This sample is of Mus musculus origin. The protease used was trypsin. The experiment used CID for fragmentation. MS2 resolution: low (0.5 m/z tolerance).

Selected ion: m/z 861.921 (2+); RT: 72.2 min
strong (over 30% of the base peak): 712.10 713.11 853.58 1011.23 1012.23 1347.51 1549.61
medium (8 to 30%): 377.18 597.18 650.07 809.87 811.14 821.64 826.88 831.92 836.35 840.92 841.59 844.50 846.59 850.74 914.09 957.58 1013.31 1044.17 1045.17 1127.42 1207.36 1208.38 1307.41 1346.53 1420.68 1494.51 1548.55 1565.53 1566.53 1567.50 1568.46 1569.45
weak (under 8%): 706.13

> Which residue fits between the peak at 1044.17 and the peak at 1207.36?
Here the gap is 163.19, a match for tyrosine (Y) with its residue mass of 163.06.

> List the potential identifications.
1. (tmt)-FGYDSNMYVLER - very strong

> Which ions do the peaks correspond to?
b1 = 377.18 | b3 = 597.18 | b4 = 712.10 | precursor-NH3^2 = 853.58 | y8 = 1011.23 | b7 = 1044.17 | b8 = 1207.36 | y11 = 1346.53 | b11 = 1548.55

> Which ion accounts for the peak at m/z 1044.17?
m/z 1044.17 = b7; the first 7 residues (FGYDSNM), charge 1+.

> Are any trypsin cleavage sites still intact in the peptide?
No.

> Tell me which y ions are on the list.
y8 and y11.

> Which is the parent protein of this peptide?
Centrosomal protein of 170 kDa protein B (Cep170b, Q80U49), residues 89 to 100.